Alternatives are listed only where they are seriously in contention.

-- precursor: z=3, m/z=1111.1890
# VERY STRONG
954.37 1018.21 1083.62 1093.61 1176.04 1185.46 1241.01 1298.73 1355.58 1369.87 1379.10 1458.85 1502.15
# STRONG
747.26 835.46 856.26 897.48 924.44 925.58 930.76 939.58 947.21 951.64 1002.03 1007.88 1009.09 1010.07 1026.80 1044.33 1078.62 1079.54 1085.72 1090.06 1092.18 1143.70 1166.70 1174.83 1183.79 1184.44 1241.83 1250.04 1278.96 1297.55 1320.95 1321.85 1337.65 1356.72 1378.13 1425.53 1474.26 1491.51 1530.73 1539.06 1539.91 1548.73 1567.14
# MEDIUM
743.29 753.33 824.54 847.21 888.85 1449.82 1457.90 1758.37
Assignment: EAESC[Carbamidomethyl]DC[Carbamidomethyl]LQGFQLTHSLGGGTGSGM[Oxidation]GTLLISK[Label:2H(4)], 65%; else EAESC[Carbamidomethyl]DC[Carbamidomethyl]LQGFQLTHSLGGGTGSGM[Oxidation]GTLLLSK[Label:2H(4)], 30%
Peak identities, assuming the first: 747.26 -> y23+++, 847.21 -> y18++, 888.85 -> b15++ or y19-H2O++, 897.48 -> y19++, 939.58 -> y9+, 954.37 -> y20++, 1018.21 -> y21++, 1026.80 -> y10+, 1083.62 -> y11+, 1093.61 -> b9+, 1166.70 -> y12-H2O+, 1184.44 -> y24++ or y12+, 1241.01 -> y25++, 1297.55 -> b11+, 1298.73 -> y14+, 1320.95 -> y26++, 1355.58 -> y15+, 1356.72 -> y15+ isotope, 1378.13 -> b27++ or y27++, 1425.53 -> b12+, 1491.51 -> b29++, 1502.15 -> y29++

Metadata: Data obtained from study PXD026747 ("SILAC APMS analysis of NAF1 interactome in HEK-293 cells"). The sample comes from Homo sapiens. Conditions of this sample: strain: Flp-In T-REx 293; material: cells; time: 3 h induction. The protease used was trypsin. Acquisition instrument: LTQ Orbitrap Elite. Fragment m/z values are accurate only to about 0.5.